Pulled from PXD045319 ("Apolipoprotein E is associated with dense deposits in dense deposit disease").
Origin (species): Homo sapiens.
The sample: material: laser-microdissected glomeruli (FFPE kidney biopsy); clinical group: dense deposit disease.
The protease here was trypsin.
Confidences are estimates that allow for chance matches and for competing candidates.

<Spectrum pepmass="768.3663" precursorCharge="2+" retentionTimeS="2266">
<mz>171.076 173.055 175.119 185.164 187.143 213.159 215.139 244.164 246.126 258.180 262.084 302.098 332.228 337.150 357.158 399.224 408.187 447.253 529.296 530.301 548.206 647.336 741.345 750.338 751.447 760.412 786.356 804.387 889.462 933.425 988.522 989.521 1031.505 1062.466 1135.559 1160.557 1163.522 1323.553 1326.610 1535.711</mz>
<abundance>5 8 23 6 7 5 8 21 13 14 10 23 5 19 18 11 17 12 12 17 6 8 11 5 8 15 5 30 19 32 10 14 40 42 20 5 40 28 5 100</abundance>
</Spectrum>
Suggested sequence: GDEVM(ox)VELAEN(deam)GKK
ID confidence: 95%
Other contenders: none
PTMs: oxidation on M5 and deamidation on N11
Mass error: -0.3 ppm
Matched intensity: 34%
Backbone bonds with an ion: 9 of 13
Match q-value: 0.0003
Matched peaks: b_2 (173.06); y_2-NH3 (258.18); b_3 (302.10); y_3 (332.23); y_4 (447.25); b_5 (548.21); y_6 (647.34); y_7 (760.41); y_8 (889.46); y_9 (988.52); y_10 (1135.56); prec (1535.71)